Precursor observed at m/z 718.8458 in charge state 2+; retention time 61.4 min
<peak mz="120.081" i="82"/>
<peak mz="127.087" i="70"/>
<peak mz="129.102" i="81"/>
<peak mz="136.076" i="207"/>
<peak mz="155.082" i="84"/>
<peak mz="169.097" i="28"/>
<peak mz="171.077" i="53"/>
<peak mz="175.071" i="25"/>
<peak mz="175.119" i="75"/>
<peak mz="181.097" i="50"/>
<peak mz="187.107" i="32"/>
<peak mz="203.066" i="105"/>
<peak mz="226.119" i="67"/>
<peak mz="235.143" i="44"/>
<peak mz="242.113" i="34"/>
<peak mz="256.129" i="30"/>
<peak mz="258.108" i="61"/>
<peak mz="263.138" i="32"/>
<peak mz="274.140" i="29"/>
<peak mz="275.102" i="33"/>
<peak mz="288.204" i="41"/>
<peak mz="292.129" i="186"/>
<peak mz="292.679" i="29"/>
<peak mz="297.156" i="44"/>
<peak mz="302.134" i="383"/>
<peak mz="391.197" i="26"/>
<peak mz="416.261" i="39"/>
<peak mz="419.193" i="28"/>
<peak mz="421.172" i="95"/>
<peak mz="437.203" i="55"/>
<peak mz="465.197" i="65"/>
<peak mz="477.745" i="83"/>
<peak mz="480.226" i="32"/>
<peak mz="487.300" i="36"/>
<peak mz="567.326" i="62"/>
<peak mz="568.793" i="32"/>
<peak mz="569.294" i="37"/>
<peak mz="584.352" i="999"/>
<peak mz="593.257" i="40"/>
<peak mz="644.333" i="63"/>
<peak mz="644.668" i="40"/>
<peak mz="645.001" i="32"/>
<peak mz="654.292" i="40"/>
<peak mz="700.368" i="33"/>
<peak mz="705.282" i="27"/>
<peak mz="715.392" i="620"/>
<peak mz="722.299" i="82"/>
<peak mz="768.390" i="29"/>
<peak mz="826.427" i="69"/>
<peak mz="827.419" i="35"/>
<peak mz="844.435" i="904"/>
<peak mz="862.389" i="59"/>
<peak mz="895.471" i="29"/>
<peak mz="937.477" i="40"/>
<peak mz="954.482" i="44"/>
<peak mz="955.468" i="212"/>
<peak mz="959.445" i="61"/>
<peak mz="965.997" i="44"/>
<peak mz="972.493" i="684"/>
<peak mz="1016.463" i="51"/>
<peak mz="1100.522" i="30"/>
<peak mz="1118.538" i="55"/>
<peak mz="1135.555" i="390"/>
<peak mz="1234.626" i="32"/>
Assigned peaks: 584.352 = y5, 844.435 = y7, 972.493 = y8, 715.392 = y6, 1135.555 = y9, 302.134 = b3, 955.468 = y8-NH3, 136.076 = immonium Y, 292.129 = int. YQ, 203.066 = b2, 421.172 = int. YQE, 477.745 = y8-H2O 2+, 722.299 = b6, 175.119 = y1, 826.427 = y7-H2O, 465.197 = b4, 567.326 = y5-NH3, 258.108 = int. QE, 1118.538 = y9-NH3, 437.203 = a4, 297.156 = int. PAQ, 954.482 = y8-H2O, 235.143 = int. VY-CO, 288.204 = y2, 593.257 = b5, 416.261 = y3, 487.300 = y4, 1234.626 = y10, 263.138 = int. VY, 274.140 = a3, 169.097 = int. PA, 391.197 = int. VYQ, 175.071 = a2
First choice: SDVYQEMPAQLR (confident)
Modifications: none | Matched intensity: 81% | Bonds covered: 10 of 11 | From protein: 2-oxoisovalerate dehydrogenase subunit alpha, mitochondrial (BCKDHA, P12694) | Taxon: Homo sapiens | Neutral mass: 1435.677 Da

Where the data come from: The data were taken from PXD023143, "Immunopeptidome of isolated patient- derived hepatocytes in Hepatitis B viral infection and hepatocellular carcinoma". Sampled organism(s): Homo sapiens. Experimental condition: extract: HLA-I bound peptides (immunoprecipitation). Proteolytic digestion was not part of the sample preparation. Acquired on Orbitrap Fusion Lumos with HCD.